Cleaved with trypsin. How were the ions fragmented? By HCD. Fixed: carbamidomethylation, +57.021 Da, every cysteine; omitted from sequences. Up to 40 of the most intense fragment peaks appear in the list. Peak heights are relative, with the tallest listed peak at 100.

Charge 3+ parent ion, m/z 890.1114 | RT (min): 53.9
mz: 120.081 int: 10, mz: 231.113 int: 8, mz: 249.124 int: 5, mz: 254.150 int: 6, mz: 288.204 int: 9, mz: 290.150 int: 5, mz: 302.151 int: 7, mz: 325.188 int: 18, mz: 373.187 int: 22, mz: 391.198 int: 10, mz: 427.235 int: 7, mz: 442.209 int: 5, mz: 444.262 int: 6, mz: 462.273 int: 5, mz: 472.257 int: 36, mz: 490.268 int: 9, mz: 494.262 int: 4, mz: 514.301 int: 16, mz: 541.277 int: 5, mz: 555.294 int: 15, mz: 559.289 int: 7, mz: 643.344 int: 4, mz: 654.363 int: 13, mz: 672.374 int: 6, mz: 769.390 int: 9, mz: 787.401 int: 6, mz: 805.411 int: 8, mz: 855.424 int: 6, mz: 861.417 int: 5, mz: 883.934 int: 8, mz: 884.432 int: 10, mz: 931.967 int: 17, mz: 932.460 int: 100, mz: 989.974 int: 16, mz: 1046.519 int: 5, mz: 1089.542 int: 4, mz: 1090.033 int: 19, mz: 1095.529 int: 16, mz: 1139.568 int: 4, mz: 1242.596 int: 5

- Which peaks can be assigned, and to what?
  288.204 y(2); 514.301 y(4); 643.344 y(5); 861.417 y(7); 1095.529 y(9); 1242.596 y(10); 855.424 y(14)^2; 883.934 y(15)^2; 932.460 y(16)^2; 989.974 y(17)^2; 1046.519 y(18)^2; 1090.033 y(19)^2; 1139.568 y(20)^2; 290.150 b(3); 391.198 b(4); 490.268 b(5); 805.411 b(8); 373.187 b(4)-H2O; 472.257 b(5)-H2O; 559.289 b(6)-H2O; 672.374 b(7)-H2O; 787.401 b(8)-H2O; 462.273 a(5); 884.432 precursor-NH3^3; 231.113 int. FT-H2O; 249.124 int. FT; 494.262 int. PGPLE; 120.081 imm F

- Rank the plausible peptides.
  AAFTVSLDPGPLEQFPHSMEPQ[+0.9840]LR
Match confidence: secure
Other contenders: -

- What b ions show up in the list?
  b3, b4, b5 and b8.

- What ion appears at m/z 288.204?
  The signal at m/z 288.204 corresponds to y(2), namely the last 2 residues (LR), charge 1+.

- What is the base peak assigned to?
  m/z 932.460 corresponds to y(16)^2, i.e. the last 16 residues (PGPLEQFPHSMEPQLR), charge 2+.

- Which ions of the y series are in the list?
  y2, y4, y5, y7, y9, y10, y14, y15, y16, y17, y18, y19 and y20.